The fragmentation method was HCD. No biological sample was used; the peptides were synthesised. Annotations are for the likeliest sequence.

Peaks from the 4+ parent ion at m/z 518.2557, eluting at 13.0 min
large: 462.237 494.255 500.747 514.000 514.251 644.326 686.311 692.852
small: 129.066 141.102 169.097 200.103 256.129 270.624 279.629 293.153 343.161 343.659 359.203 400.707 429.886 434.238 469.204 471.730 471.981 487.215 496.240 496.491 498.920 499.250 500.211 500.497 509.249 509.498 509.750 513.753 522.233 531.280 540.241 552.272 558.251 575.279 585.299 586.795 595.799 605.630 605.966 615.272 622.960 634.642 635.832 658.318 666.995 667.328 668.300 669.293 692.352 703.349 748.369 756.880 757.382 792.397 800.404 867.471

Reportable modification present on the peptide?
No modification to report.

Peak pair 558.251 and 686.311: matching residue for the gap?
The difference is 128.060, which corresponds to glutamine (Q), residue mass 128.059.

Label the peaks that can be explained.
359.203 is y3 +PSR; 585.299 is y5 +PE; 293.153 is y5²⁺; 867.471 is y8 +PGK; 434.238 is y8²⁺; 531.280 is y10²⁺ +GH; 595.799 is y11²⁺ +E; 644.326 is y12²⁺ +P; 429.886 is y12³⁺; 692.852 is y13²⁺ +P; 462.237 is y13³⁺; 756.880 is y14²⁺ +Q; 792.397 is y15²⁺ +A; 605.630 is y18³⁺ +SGS; 634.642 is y19³⁺ +S; 666.995 is y20³⁺ +P; 500.497 is y20⁴⁺; 169.097 is b2 +AP; 256.129 is b3 +S; 343.161 is b4 +S; 487.215 is b6 +GS; 558.251 is b7 +A; 686.311 is b8 +Q; 494.255 is y9-NH3²⁺; 586.795 is y11-H2O²⁺; 748.369 is y14-NH3²⁺; 469.204 is b6-H2O; 540.241 is b7-H2O; 668.300 is b8-H2O; 141.102 is a2; 658.318 is a8; 513.753 is prec-H2O⁴⁺; 514.000 is prec-NH3⁴⁺; 200.103 is internal AQ; 500.747 is y20⁴⁺ iso1; 514.251 is prec-NH3⁴⁺ iso1; 605.966 is y18³⁺ iso1; 667.328 is y20³⁺ iso1; 757.382 is y14²⁺ iso1

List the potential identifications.
APSSGSAQPPEGHPGKPEPSR
Probability: 0.99